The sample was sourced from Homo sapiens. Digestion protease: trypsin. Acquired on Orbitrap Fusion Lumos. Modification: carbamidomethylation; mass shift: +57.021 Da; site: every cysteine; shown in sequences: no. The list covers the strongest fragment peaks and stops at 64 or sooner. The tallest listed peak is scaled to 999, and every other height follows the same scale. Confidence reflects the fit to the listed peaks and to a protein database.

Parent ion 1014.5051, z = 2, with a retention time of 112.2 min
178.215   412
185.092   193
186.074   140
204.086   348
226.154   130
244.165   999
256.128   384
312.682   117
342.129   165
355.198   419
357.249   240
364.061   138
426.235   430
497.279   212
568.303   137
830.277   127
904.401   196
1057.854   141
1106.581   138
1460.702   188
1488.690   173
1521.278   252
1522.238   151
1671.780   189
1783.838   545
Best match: YNPKYSVANDTGFVDIPK [0.60]
Precursor neutral mass: 2026.996 Da
Fragment assignments: 226.154 is y2-H2O | 244.165 is y2 | 357.249 is y3 | 1671.780 is b15